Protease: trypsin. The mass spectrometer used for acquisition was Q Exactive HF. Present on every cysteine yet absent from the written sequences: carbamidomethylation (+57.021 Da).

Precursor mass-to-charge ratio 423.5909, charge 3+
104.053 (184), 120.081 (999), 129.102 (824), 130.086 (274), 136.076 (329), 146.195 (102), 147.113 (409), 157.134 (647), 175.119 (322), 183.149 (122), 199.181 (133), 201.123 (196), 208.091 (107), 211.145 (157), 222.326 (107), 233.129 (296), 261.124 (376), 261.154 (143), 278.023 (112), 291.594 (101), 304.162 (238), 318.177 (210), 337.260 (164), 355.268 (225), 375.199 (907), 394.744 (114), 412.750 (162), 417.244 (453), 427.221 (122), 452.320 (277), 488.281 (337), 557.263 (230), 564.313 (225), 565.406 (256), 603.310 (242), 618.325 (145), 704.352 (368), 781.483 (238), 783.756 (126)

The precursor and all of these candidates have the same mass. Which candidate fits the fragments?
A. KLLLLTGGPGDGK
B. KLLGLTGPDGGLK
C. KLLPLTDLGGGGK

KLLPLTDLGGGGK (C). Count of matched b and y ions: 2 for A, 2 for B and 11 for C.

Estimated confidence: 0.99
Peak labels:
147.113  y1
261.154  y3
318.177  y4
375.199  y5
488.281  y6
603.310  y7
704.352  y8
355.268  b3
452.320  b4
565.406  b5
781.483  b7
129.102  y1-H2O
130.086  y1-NH3
337.260  b3-H2O
427.221  internal PLTD